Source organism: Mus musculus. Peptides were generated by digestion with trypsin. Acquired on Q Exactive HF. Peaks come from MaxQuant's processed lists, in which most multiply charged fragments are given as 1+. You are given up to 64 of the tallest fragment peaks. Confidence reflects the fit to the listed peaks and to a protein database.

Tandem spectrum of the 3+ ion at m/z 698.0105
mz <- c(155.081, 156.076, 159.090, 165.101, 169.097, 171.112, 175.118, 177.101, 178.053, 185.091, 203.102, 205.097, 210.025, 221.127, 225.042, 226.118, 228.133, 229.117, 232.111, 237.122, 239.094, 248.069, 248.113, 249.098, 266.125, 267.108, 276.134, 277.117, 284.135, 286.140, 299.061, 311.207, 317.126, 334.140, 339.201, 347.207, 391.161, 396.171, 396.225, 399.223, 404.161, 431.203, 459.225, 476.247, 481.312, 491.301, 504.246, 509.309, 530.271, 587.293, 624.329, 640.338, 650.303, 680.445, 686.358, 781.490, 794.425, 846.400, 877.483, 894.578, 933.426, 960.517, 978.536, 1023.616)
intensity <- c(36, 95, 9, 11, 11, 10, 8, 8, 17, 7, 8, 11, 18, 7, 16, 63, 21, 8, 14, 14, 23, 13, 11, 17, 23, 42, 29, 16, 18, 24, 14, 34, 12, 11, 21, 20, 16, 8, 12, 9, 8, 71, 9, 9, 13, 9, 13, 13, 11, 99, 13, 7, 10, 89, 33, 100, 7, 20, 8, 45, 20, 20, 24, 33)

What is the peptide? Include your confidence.
GPAIGIDLGTTYSC[Carbamidomethyl]VGVFQH
Match confidence: 0.99

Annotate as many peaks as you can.
y5 587.293, y1 156.076, y3 431.203, b3 226.118, y2-17 267.108, b2 155.081, a4 311.207, y6 686.358, int FQ 276.134, b11-18 978.536, int GID 286.140, y2-18 266.125, b4 339.201, y8 933.426, y7 846.400, y2 284.135, a6 481.312, b6 509.309, b7 624.329, int SC[Carbamidomethyl] 248.069, b5 396.225, int C[Carbamidomethyl]VG 317.126, y4 530.271, int PA 169.097, int IG 171.112, b6-18 491.301, int IGID 399.223, int ID 229.117, b10-18 877.483, int SC[Carbamidomethyl]VG 404.161, int TT 203.102, int TT-18 185.091

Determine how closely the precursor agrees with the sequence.
Calculation gives m/z 698.0105, hence an error of +0.1 ppm.